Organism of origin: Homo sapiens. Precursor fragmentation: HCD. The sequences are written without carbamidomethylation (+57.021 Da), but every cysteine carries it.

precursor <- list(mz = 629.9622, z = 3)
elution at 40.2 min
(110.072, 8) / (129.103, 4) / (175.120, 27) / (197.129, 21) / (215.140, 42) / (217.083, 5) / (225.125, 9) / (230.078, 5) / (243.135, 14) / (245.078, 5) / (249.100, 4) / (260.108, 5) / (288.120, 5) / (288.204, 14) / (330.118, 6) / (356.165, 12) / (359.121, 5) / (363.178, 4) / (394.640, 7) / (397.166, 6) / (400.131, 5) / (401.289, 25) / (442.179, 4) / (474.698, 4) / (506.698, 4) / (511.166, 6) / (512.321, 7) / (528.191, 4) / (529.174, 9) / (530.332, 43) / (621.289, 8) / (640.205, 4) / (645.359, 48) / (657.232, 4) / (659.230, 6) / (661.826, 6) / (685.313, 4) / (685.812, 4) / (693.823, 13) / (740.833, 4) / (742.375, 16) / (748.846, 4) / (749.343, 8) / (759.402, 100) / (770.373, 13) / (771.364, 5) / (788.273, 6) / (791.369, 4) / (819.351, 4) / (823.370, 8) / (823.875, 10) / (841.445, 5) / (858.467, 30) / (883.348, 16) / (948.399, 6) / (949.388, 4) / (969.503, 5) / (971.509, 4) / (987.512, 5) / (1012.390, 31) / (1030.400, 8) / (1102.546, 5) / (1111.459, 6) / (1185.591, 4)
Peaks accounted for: 175.120 is y1 +R | 288.204 is y2 +I | 401.289 is y3 +L | 530.332 is y4 +E | 645.359 is y5 +D | 759.402 is y6 +N | 858.467 is y7 +V | 987.512 is y8 +E | 1102.546 is y9 +D | 693.823 is y11++ +HM(+15.99) | 823.370 is y13++ +MQ | 243.135 is b2 +EL | 1030.400 is b8 | 512.321 is y4-H2O | 742.375 is y6-NH3 | 841.445 is y7-NH3 | 969.503 is y8-H2O | 661.826 is y11-CH4SO++ | 685.313 is y11-NH3++ | 748.846 is y12-H2O++ | 749.343 is y12-NH3++ | 791.369 is y13-CH4SO++ | 225.125 is b2-H2O | 356.165 is b3-H2O | 621.289 is b5-H2O | 883.348 is b7-H2O | 442.179 is b7-H2O++ | 1012.390 is b8-H2O | 506.698 is b8-H2O++ | 1111.459 is b9-H2O | 215.140 is a2 | 217.083 is int(DE-CO) | 230.078 is int(ND) | 245.078 is int(DE) | 260.108 is int(MQ) | 359.121 is int(NDE) | 397.166 is int(MQH) | 400.131 is int(HM(+15.99)D) | 528.191 is int(QHM(+15.99)D) | 529.174 is int(HM(+15.99)DE) | 110.072 is immonium H | 685.812 is y11-NH3++ isotope | 823.875 is y13++ isotope
Putative peptide: ELMQHM(+15.99)DEVNDELIR
Probability correct: 0.99
Modified residues: oxidation on M6 | Calculated mass: 1886.8502 Da | Mass error: +7.7 ppm | Residues whose order the peaks leave open: E1-L2, M3-Q4, H5-M6